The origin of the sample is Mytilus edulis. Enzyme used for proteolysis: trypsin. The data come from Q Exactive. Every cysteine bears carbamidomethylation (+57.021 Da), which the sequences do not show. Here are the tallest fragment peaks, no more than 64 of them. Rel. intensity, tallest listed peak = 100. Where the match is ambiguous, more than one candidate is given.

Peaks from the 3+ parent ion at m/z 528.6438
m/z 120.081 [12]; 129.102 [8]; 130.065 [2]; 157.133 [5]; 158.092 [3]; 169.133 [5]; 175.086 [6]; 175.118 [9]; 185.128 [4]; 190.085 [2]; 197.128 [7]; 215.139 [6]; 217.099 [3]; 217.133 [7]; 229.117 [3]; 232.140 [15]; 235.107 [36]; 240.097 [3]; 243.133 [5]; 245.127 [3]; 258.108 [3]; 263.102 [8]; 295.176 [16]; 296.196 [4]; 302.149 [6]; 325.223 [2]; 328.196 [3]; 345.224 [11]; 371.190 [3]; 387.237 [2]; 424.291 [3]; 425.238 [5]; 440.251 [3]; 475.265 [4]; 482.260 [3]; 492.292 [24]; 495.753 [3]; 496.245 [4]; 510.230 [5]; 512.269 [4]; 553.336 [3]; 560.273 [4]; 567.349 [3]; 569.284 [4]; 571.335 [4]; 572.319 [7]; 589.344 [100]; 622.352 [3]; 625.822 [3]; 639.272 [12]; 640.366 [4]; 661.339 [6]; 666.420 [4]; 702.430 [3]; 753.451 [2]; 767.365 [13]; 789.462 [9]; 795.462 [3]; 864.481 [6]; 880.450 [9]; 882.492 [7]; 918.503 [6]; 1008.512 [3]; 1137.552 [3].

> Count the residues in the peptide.
It contains 14 residues.

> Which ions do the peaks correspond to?
175.118 = y(1) +R, 345.224 = y(3) +GL, 492.292 = y(4) +F, 589.344 = y(5) +P, 295.176 = y(5)^2, 702.430 = y(6) +L, 789.462 = y(7) +S, 918.503 = y(8) +E, 243.133 = b(2) +LE, 567.349 = b(5) +KPV, 666.420 = b(6) +V, 795.462 = b(7) +E, 882.492 = b(8) +S, 158.092 = y(1)-NH3, 328.196 = y(3)-NH3, 475.265 = y(4)-NH3, 572.319 = y(5)-NH3, 864.481 = b(8)-H2O, 215.139 = a(2), 169.133 = internal PV-CO, 197.128 = internal PV, 217.133 = internal PF-CO, 229.117 = internal VE, 245.127 = internal PF, 296.196 = internal PVV, 302.149 = internal PFG, 325.223 = internal KPV, 424.291 = internal KPVV, 425.238 = internal PVVE, 512.269 = internal PVVES, 120.081 = Imm-F

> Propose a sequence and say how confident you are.
1) LEKPVVESLPFGLR, 99%

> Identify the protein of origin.
Galectin domain-containing protein (MEDL_66897, A0A8S3VNS3), residues 453 to 466 (shared; other genes: 1).